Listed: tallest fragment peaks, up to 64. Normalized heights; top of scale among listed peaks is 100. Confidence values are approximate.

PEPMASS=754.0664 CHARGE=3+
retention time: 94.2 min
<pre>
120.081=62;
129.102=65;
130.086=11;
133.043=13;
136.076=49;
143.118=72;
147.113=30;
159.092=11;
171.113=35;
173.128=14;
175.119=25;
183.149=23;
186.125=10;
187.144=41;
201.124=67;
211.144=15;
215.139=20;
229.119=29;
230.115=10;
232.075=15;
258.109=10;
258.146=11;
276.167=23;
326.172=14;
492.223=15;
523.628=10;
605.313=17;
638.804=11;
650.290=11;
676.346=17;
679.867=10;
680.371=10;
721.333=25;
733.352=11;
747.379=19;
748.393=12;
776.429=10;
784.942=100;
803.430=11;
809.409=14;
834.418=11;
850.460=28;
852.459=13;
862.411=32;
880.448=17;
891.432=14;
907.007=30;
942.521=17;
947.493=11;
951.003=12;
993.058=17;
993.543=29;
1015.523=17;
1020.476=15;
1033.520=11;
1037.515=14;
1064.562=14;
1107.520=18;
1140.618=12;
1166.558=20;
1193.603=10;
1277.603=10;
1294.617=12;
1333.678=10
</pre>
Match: DLASGLVGTLLIC(+57.02)KDEAIDTR, very likely
Elemental formula: C96H166N26O34S
Precursor error: -0.3 ppm
Bonds covered: 7 of 20
Neutral mass: 2259.177 Da
Stretches of unproven order: D1-L2, A3-L6, V7-L10, K14-D19
Peaks accounted for:
133.043 immonium C(cam)
175.119 y1
201.124 a2
229.119 b2
276.167 y2
748.393 parent-NH3(3+)
852.459 y15(2+)
947.493 y8
1064.562 y20-NH3(2+)
1107.520 y9
1333.678 y11

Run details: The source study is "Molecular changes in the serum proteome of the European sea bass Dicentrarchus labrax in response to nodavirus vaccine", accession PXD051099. The sample under study is from Dicentrarchus labrax. Recorded for this sample: material: blood serum. The digesting enzyme was trypsin. Which instrument? Orbitrap Exploris 480.